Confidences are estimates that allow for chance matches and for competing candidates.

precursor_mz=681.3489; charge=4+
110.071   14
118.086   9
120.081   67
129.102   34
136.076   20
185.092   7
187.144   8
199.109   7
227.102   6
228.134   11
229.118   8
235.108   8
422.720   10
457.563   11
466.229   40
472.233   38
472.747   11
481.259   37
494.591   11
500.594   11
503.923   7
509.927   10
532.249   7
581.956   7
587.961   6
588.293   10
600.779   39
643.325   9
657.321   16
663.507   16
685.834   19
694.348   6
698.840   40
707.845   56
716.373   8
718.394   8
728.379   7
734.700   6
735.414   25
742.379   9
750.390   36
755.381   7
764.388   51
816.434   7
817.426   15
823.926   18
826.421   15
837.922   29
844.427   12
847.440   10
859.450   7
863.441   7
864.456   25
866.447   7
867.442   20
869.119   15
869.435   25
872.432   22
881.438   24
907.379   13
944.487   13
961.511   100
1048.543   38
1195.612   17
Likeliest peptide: [+42.0106]-SRGSSAGFDRHITIFSPEGRLYQV [99%]
Elemental formula: C120H184N36O37
Calculated mass: 2721.3623 Da
Error: +1.5 ppm
Bond coverage: 11 of 23
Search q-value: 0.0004
Protein match: Proteasome subunit alpha type-6 (PSMA6, P60900)
Protein positions: 2-25
Taxon: Homo sapiens
Neutral mass: 2721.366 Da
Residues the ladder does not order: S1-R10, G19-Y22
Identified fragments:
  110.071 imm(H)
  118.086 y1
  120.081 imm(F)
  136.076 imm(Y)
  185.092 int. SP
  199.109 int. PE-CO
  227.102 int. PE
  228.134 y2-H2O
  229.118 y2-NH3
  235.108 int. FS
  472.233 b13^3
  472.747 y8-NH3^2
  481.259 y8^2
  509.927 b14^3
  532.249 b10^2
  587.961 b16^3
  588.293 b16^3+i
  600.779 b11^2
  657.321 b12^2
  698.840 b13-H2O^2
  707.845 b13^2
  716.373 int. PEGRLY
  718.394 y6-NH3
  735.414 y6
  755.381 b14-H2O^2
  764.388 b14^2
  826.421 b22^3
  837.922 b15^2
  864.456 y7
  872.432 b16-H2O^2
  881.438 b16^2
  944.487 y8-NH3
  961.511 y8
  1048.543 y9
  1195.612 y10

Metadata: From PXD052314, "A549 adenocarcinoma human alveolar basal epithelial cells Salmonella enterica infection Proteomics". Organisms in this study: Escherichia coli and Homo sapiens. Experimental condition: strain: A549; material: cells. The peptides were analyzed without enzymatic digestion. Run on Orbitrap Exploris 480, fragmented with HCD.